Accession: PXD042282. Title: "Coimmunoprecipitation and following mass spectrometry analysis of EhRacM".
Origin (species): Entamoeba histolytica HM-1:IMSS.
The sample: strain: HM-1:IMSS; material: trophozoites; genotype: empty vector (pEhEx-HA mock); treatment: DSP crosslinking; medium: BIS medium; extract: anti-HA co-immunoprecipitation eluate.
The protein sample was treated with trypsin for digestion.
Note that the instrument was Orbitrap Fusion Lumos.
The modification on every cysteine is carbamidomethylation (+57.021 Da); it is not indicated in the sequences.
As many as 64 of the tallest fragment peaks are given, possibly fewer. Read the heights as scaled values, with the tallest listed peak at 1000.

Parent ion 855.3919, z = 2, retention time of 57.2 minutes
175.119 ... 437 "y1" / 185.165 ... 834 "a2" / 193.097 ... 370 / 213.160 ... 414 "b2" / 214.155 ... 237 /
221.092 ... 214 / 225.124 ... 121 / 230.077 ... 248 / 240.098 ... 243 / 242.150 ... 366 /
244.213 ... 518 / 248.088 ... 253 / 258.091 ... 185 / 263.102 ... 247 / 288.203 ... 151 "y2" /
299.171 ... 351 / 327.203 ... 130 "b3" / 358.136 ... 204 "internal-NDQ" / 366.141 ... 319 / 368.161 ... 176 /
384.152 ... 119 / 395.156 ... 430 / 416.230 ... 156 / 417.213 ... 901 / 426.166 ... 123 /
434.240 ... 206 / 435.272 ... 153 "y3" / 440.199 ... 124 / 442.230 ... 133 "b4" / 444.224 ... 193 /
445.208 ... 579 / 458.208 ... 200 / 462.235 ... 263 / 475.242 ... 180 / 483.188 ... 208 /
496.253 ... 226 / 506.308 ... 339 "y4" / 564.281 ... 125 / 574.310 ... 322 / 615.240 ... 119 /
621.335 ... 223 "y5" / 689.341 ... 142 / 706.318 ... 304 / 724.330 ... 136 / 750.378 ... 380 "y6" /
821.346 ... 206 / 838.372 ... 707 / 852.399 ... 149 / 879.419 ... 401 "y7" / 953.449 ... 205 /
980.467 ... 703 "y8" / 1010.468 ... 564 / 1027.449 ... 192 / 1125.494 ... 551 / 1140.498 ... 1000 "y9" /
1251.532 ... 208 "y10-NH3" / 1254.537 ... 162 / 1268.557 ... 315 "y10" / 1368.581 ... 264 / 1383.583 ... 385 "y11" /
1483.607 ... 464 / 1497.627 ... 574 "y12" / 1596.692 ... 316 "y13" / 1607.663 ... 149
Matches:
- LVNDQCTEEDAFLR - high
Modified residues: only the fixed ones | Elemental formula: C71H112N20O27S | Monoisotopic mass: 1708.7726 Da | Share of listed intensity explained: 37% | Cleavages seen: 13 of 13 | Protein: THO complex subunitTHOC2 C-terminal domain-containing protein (EHI_185590, C4M8D0) | Organism: Entamoeba histolytica | Residues the ladder does not order: none
Probably co-isolated: QQGSIPCTVIDNENGTYDVHYR [z=3] - y3 (475.242), y4 (574.310), y6 (852.399), y7 (953.449), y8 (1010.468)